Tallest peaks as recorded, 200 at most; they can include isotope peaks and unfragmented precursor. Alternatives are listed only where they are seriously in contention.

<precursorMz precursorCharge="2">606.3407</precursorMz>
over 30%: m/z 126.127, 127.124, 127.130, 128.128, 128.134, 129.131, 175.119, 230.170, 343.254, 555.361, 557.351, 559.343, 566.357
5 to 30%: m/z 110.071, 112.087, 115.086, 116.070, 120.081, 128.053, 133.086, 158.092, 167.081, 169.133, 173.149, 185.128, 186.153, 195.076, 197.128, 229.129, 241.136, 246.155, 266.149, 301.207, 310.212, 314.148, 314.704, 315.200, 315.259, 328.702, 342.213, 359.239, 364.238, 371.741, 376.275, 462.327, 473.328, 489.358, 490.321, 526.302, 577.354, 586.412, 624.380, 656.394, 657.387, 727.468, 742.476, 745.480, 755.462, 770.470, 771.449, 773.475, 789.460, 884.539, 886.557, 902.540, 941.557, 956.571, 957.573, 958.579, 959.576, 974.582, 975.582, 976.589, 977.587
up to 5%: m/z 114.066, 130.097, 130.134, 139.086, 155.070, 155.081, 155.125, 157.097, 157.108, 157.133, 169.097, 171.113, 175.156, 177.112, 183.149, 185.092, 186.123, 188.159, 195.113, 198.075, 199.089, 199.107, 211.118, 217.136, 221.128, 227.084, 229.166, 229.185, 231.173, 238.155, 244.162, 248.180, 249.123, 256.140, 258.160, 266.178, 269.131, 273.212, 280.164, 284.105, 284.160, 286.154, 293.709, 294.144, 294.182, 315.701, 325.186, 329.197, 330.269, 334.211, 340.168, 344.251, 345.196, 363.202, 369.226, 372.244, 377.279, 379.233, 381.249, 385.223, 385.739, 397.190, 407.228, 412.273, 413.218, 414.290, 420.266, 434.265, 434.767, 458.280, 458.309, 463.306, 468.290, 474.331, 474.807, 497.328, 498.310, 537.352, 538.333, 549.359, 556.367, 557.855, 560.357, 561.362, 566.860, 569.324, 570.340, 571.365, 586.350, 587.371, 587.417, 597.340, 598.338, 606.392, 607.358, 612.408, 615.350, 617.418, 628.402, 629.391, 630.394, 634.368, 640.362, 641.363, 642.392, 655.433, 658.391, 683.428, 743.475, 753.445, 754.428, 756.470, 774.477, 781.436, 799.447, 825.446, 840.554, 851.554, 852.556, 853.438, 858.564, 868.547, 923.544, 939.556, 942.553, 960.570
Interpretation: (+229.16)-LFS(+79.97)PVIAR
Match confidence: 0.99
Calculated monoisotopic mass: 1210.6678 Da
Precursor error: -0.8 ppm
Share of listed intensity explained: 54%
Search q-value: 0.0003
Protein: DENN domain-containing protein 4C (DENND4C, Q5VZ89)
Residues: 1223-1230
Protein's organism: Homo sapiens
Measured neutral mass: 1210.667 Da
Order taken from the database: none
Annotated peaks:
- 112.09: Imm-R-NH3
- 120.08: Imm-F
- 126.13: reporter
- 127.12: reporter
- 127.13: reporter
- 128.13: reporter
- 128.13: reporter
- 129.13: reporter
- 130.13: reporter
- 157.11: y1-H2O
- 158.09: y1-NH3
- 175.12: y1
- 229.13: y2-NH3
- 230.17: tag ion
- 231.17: tag ion 13C
- 246.16: y2
- 310.21: PVI internal
- 315.26: a1
- 342.21: y3-NH3
- 343.25: b1
- 359.24: y3
- 381.25: PVIA internal
- 458.31: y4
- 462.33: a2
- 490.32: b2
- 538.33: y5-NH3
- 555.36: y5
- 556.37: y5 13C
- 557.35: precursor-H3PO4^2
- 557.86: precursor-H3PO4^2 13C
- 559.34: b3-H3PO4
- 597.34: precursor-H2O^2
- 624.38: y6-H3PO4
- 656.39: b4-H3PO4
- 755.46: b5-H3PO4
- 756.47: b5-H3PO4 13C
- 771.45: y7-H3PO4
- 825.45: a5
- 853.44: b5
- 868.55: b6-H3PO4

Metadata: The specimen is from Homo sapiens. Sample conditions: strain: HuCCT1; material: biliary tract cancer cells; extract: IMAC phosphopeptide enrichment. Cleavage enzyme: trypsin. The instrument in this experiment was Q Exactive.